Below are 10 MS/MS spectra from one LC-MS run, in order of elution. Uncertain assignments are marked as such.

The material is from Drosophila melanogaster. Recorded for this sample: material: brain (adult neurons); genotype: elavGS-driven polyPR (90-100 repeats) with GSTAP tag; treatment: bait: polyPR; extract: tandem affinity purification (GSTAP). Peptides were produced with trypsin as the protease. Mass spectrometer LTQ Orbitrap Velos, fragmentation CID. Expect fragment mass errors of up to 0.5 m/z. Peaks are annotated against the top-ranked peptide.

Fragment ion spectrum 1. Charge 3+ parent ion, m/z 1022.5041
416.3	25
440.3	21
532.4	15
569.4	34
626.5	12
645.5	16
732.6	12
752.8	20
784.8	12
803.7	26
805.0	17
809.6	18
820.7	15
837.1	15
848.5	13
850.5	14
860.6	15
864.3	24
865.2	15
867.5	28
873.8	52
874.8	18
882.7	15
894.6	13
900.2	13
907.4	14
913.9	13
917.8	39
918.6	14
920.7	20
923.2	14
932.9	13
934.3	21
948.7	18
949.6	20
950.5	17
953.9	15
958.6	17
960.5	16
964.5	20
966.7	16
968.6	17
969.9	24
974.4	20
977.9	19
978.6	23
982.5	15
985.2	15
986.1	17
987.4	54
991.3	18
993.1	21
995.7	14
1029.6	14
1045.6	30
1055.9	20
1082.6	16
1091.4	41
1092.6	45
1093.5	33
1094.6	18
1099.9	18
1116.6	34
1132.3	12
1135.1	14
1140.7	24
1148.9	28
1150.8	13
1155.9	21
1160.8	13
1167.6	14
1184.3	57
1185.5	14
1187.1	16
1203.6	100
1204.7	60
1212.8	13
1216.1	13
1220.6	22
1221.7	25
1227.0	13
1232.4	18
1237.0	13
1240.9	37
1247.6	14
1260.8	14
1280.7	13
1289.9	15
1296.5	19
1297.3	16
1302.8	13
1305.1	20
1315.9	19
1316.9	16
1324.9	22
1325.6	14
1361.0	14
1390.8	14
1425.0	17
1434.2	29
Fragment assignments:
532.4 → y5
645.5 → y6
732.6 → y7
882.7 → b15^2+
917.8 → y9
918.6 → y9 isotope
958.6 → y18^2+
1045.6 → y10
1091.4 → y20^2+
1116.6 → y11
1148.9 → y21^2+
1167.6 → b21^2+
1184.3 → y22^2+
1203.6 → y12
1204.7 → y12 isotope
1240.9 → y23^2+
1302.8 → y13
1305.1 → y24^2+
Match: QAEQELADAH(+57.02)EQLNEVSAQNASISAAKR (30%); alternatively QAEQELADAHE(+57.02)QLNEVSAQNASISAAKR (20%); alternatively QAEQELADAHEQLNE(+57.02)VSAQNASISAAKR (20%); alternatively anything else (30%)
Too few site-determining ions to place the modification firmly.

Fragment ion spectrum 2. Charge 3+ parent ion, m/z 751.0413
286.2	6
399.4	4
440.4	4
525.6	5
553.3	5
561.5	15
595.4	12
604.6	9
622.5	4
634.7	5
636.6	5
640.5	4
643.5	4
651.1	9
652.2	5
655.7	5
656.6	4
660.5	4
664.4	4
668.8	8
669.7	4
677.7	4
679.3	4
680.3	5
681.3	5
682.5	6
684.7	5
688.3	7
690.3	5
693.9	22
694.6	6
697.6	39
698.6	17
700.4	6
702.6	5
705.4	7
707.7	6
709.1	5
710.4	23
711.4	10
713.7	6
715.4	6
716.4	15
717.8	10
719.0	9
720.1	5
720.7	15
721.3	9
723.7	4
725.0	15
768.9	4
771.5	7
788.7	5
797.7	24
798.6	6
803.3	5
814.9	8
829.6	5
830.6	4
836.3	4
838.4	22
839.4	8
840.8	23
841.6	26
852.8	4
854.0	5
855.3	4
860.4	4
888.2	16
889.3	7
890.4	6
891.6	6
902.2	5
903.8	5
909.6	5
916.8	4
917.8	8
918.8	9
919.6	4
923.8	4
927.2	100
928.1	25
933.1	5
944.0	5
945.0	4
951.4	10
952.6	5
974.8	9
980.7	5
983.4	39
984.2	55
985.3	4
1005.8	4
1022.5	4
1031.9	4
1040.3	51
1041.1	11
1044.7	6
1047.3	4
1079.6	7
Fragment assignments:
399.4 → b4
595.4 → y4
604.6 → y10^2+
651.1 → b13^2+
693.9 → y18^3+
697.6 → y12^2+
710.4 → y5
711.4 → y5 isotope
797.7 → y14^2+
838.4 → y6
839.4 → y6 isotope
840.8 → y15^2+
927.2 → y16^2+
951.4 → y7
974.8 → b18^2+ or y17-H2O^2+
983.4 → y17^2+
1022.5 → y8
1040.3 → y18^2+
1079.6 → y9
Match: TALLD(+57.02)SLSGEKGALQDYQER (75%); alternatively anything else (25%)

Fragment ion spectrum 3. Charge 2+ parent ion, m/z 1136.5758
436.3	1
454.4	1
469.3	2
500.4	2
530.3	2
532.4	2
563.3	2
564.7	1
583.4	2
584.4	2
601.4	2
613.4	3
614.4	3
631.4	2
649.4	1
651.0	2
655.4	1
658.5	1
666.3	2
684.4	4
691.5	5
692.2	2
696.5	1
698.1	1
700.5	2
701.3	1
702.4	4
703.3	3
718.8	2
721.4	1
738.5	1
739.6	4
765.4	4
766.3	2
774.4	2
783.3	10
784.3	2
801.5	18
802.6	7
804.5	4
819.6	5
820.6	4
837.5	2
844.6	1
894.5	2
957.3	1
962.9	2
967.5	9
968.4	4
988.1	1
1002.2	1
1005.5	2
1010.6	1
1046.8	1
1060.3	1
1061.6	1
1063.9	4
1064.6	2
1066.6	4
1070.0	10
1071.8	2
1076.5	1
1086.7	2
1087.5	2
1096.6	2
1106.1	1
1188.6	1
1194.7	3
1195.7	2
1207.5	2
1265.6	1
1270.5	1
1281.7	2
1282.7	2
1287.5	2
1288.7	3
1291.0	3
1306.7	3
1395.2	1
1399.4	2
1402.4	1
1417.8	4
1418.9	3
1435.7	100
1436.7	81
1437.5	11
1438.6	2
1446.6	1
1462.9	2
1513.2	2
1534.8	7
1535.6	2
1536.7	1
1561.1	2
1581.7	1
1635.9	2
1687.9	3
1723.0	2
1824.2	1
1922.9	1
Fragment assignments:
532.4 → b5-H2O
691.5 → y5
804.5 → y6
819.6 → b8-H2O
837.5 → b8
967.5 → y7
968.4 → y7 isotope
1066.6 → y8
1194.7 → y9
1195.7 → y9 isotope
1288.7 → b13-NH3
1417.8 → y12-H2O
1418.9 → y12-H2O isotope
1435.7 → y12
1436.7 → y12 isotope
1534.8 → y13
1535.6 → y13 isotope
1635.9 → y14
Match: TFVTTSTVPGSQVYIQE(+57.02)TTR (70%); alternatively anything else (30%)

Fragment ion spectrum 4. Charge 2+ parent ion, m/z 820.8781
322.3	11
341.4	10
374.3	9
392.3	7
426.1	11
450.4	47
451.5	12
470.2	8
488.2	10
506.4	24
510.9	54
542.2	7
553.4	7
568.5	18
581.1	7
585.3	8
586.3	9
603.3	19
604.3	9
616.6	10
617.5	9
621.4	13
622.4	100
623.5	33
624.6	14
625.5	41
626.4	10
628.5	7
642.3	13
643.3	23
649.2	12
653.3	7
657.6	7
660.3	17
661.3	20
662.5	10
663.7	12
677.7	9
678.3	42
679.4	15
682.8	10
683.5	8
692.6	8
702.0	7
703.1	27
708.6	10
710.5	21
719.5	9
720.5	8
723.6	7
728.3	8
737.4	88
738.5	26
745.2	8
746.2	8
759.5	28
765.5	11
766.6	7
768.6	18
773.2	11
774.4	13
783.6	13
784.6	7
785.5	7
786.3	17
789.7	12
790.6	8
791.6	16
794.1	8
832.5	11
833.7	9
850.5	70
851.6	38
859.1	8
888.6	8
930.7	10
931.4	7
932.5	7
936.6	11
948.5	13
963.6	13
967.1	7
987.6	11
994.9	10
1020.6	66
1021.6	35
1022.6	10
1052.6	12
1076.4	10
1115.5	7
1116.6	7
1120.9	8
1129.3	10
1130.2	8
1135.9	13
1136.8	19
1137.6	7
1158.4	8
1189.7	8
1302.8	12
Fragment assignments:
322.3 → y2
392.3 → b3
426.1 → y7^2+
450.4 → y3
451.5 → y3 isotope
488.2 → b4-H2O
506.4 → b4
510.9 → y9^2+
568.5 → y10^2+
603.3 → b5-H2O
621.4 → b5
622.4 → y5
623.5 → y5 isotope
625.5 → y11^2+
660.3 → b6-H2O
661.3 → b6-NH3
662.5 → b6-NH3 isotope
678.3 → b6
679.4 → b6 isotope
737.4 → y6
738.5 → y6 isotope
774.4 → b7-NH3
832.5 → y7-H2O
850.5 → y7
851.6 → y7 isotope
963.6 → y8
1020.6 → y9
1021.6 → y9 isotope
Match: (+27.99)-TFDNDGLIDGDKFR (85%); alternatively anything else (15%)
Formula: C71H105N19O26
Calculated mass: 1639.7478 Da

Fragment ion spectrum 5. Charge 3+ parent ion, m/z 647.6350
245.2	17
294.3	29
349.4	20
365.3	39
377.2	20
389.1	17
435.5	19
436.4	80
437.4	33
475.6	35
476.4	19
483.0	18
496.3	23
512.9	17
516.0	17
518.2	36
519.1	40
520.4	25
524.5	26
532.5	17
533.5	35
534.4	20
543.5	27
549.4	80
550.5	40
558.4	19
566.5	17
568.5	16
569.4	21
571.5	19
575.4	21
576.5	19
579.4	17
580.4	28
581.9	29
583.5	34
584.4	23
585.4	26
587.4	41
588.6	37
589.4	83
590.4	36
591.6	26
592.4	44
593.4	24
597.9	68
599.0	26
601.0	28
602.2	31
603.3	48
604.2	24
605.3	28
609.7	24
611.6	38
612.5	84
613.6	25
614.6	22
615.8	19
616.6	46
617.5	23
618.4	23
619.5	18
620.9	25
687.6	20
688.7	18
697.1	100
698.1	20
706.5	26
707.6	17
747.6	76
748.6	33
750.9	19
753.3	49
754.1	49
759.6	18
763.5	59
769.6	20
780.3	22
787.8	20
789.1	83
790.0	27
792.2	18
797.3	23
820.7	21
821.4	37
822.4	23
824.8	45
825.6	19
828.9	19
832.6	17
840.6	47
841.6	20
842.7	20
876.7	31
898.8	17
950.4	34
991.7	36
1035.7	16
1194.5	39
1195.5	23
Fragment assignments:
294.3 → y2
365.3 → y3
377.2 → b3
436.4 → y4
496.3 → y9^2+
524.5 → b10-H2O^2+
533.5 → b10^2+
549.4 → y5
592.4 → b6
597.9 → b11^2+
697.1 → b13^2+
747.6 → y7
748.6 → y7 isotope
753.3 → b14^2+
789.1 → b15^2+
821.4 → b8
822.4 → b8 isotope
876.7 → y8
950.4 → b9
991.7 → y9
1194.5 → b11
1195.5 → b11 isotope
Match: (+57.02)-M(+15.99)ATSGANDEDEVVIAAFK (60%); alternatively anything else (40%)

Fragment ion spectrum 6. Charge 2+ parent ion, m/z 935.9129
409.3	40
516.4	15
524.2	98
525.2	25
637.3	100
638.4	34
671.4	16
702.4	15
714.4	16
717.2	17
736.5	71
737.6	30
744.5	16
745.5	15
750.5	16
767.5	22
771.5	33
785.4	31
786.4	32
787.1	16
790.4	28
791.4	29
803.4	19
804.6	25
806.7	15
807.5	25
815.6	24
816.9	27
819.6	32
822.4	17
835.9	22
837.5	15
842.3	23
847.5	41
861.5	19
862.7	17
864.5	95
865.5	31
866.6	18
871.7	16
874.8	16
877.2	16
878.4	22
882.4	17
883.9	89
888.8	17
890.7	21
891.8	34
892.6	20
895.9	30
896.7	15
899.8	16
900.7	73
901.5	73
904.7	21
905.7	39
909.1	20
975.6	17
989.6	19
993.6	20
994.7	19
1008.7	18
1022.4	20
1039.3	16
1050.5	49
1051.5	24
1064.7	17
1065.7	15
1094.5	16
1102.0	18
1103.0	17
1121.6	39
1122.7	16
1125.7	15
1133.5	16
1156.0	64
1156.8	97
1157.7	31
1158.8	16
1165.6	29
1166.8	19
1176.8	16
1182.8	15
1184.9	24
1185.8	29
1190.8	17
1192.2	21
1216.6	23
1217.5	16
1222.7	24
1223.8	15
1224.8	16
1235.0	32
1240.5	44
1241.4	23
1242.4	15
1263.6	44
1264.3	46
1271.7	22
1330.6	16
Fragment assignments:
409.3 → y3
516.4 → b5-H2O
524.2 → y4
525.2 → y4 isotope
637.3 → y5
638.4 → y5 isotope
736.5 → y6
737.6 → y6 isotope
750.5 → b7
803.4 → b8-H2O
864.5 → y7
865.5 → y7 isotope
1050.5 → y8
1051.5 → y8 isotope
1121.6 → y9
1122.7 → y9 isotope
1216.6 → b11-H2O
1222.7 → y10
1223.8 → y10 isotope
1330.6 → b12-NH3
Match: ESTDTDTAE(+57.02)QVIDSFR (20%); alternatively ESTDTD(+57.02)TAEQVIDSFR (5%); alternatively (+57.02)-ESTDTDTAEQVIDSFR (5%); alternatively ESTD(+57.02)TDTAEQVIDSFR (5%); alternatively anything else (65%)
Too few site-determining ions to place the modification firmly.

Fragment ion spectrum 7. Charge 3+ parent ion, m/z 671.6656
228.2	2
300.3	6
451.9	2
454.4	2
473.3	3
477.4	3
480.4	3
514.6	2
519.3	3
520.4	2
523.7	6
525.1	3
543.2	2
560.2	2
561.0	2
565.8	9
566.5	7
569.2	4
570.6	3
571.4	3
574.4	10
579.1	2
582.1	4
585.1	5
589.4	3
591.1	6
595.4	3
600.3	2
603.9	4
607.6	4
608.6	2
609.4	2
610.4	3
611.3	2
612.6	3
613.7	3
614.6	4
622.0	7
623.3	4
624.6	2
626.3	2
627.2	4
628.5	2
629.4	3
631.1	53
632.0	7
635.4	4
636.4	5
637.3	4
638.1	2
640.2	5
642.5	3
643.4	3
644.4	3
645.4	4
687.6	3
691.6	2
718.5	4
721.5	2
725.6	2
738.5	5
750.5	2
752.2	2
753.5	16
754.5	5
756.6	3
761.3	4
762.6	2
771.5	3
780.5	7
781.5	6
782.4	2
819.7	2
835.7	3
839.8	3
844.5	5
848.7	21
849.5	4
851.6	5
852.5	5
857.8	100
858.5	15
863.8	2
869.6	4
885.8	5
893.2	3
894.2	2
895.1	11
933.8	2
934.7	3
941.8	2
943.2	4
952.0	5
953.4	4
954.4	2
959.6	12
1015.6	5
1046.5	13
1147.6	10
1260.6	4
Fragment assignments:
300.3 → b3
631.1 → y11^2+
753.5 → b7
754.5 → b7 isotope
848.7 → y15-H2O^2+
852.5 → y7
857.8 → y15^2+
953.4 → y8
954.4 → y8 isotope
1260.6 → y11
Match: DAIPENLPPLTAD(+57.02)FAEDK (15%); alternatively DAIPENLPPLTADFAE(+57.02)DK (15%); alternatively DAIPENLPPLTADFAED(+57.02)K (10%); alternatively anything else (60%)
Too few site-determining ions to place the modification firmly.

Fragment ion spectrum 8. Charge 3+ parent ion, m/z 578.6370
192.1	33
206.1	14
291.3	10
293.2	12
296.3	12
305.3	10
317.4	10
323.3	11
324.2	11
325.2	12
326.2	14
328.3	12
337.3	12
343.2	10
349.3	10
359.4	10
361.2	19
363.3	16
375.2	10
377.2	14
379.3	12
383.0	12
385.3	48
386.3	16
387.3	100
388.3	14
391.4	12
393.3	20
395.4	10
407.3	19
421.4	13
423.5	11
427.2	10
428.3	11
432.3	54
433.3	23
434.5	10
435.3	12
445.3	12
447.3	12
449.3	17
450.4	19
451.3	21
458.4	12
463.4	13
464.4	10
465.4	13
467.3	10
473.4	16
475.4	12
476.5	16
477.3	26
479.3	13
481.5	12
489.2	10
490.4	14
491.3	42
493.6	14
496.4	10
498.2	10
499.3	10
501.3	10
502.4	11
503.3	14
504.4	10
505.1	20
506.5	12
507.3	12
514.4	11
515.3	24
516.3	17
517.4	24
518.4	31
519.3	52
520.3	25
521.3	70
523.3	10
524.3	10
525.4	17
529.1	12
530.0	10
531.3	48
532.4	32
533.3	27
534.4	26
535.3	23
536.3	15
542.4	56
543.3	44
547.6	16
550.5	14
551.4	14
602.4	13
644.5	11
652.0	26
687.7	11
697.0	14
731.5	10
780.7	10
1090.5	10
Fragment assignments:
324.2 → b3-H2O
361.2 → y2
387.3 → y6^2+
432.3 → y3
481.5 → b8^2+
502.4 → y8^2+
531.3 → y4
602.4 → b10^2+
644.5 → y5
652.0 → b11^2+
697.0 → y11^2+
731.5 → b6
1090.5 → b9
Match: ELVEFLTEEIVAE(+57.02)R (75%); alternatively anything else (25%)

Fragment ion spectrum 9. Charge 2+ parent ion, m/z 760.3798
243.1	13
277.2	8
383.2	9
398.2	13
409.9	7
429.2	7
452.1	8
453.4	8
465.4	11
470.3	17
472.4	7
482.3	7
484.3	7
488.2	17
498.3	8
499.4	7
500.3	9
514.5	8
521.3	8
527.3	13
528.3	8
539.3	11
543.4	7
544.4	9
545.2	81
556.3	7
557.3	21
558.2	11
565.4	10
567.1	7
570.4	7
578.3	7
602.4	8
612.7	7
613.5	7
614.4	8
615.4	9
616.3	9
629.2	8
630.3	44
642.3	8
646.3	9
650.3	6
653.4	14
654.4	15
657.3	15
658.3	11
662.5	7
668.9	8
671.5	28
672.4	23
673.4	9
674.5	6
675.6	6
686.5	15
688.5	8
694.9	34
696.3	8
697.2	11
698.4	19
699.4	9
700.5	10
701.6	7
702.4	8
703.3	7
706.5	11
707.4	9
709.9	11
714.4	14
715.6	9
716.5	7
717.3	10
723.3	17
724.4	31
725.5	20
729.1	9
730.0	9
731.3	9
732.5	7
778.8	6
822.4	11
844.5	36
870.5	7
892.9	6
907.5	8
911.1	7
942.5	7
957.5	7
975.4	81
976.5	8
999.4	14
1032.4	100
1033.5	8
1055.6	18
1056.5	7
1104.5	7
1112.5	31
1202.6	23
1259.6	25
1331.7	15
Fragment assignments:
243.1 → y2-H2O
398.2 → b4-H2O
521.3 → y4
527.3 → b5-H2O
545.2 → b5
642.3 → b6
650.3 → y5
870.5 → b8
957.5 → y8-H2O
975.4 → y8
976.5 → y8 isotope
999.4 → b9
1104.5 → y9
1112.5 → b10
1259.6 → b11
Match: (+57.02)-ASSLEPLDELFEL (35%); alternatively anything else (65%)

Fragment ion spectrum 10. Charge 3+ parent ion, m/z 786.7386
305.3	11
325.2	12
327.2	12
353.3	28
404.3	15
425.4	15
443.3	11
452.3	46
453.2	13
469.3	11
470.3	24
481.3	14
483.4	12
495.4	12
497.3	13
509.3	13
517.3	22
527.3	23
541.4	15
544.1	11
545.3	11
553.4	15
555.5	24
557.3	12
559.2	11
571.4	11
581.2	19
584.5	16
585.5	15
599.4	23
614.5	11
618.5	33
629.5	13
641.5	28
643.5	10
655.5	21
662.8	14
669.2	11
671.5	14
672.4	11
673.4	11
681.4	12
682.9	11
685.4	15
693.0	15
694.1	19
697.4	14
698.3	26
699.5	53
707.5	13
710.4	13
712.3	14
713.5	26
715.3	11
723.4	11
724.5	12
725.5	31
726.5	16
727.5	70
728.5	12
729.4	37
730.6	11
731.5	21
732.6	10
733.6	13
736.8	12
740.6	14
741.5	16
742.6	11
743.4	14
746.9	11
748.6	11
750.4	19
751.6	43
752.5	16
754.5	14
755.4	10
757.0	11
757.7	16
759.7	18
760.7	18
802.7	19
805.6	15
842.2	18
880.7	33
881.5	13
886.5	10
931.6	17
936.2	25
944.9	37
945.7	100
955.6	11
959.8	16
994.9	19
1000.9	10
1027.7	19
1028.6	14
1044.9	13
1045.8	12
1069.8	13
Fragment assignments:
305.3 → y3
353.3 → b3-H2O
404.3 → y4
452.3 → b4-H2O
453.2 → b4-H2O isotope
470.3 → b4
517.3 → y5
599.4 → b5
618.5 → y6
731.5 → y7
732.6 → y7 isotope
880.7 → y16^2+
931.6 → y9
944.9 → y17^2+
955.6 → b8
1027.7 → b18^2+
Match: (+27.99)-IQTVENELDQTQEALTLVTGK (90%)
Formula: C100H168N26O39
Calculated mass: 2357.1962 Da